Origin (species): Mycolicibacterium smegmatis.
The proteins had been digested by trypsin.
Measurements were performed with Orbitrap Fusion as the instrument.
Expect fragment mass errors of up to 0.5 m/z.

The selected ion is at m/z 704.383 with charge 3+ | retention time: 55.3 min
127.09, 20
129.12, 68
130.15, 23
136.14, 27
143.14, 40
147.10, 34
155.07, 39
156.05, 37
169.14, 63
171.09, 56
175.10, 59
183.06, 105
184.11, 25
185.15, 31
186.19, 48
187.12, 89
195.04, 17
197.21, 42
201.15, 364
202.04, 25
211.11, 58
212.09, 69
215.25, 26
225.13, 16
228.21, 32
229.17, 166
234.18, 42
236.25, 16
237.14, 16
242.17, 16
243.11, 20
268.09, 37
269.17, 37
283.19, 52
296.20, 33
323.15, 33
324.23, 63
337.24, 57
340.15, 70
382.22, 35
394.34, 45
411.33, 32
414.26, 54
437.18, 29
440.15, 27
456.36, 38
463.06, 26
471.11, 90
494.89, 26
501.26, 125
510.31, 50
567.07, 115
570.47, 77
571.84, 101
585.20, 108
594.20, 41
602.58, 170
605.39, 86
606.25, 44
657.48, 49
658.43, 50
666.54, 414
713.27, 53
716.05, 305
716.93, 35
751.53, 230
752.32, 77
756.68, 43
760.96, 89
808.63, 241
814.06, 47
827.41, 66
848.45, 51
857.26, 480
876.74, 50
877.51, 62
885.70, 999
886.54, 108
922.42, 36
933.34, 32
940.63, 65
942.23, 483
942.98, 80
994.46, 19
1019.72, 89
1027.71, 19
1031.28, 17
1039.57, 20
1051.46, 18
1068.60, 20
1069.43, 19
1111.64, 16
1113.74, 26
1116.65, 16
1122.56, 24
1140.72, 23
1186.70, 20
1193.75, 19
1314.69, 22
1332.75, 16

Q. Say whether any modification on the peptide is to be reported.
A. No modification to report.

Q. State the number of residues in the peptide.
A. Peptide length = 20 residues.

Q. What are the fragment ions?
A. 175.10: y1 +R | 605.39: y5 | 567.07: y10 2+ | 602.58: y11 2+ +A | 666.54: y12 2+ +Q | 716.05: y13 2+ +V | 751.53: y14 2+ +A | 808.63: y15 2+ +N | 857.26: y16 2+ +P | 571.84: y16 3+ | 885.70: y17 2+ +G | 942.23: y18 2+ +L | 229.17: b2 +EV | 211.11: b2-H2O | 324.23: b3-H2O | 201.15: a2 | 136.14: immonium Y | 606.25: y5 M+1

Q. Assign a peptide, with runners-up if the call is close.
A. EVLGPNAVQAGSLNRPGYLR (high, 99%)

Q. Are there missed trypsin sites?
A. No.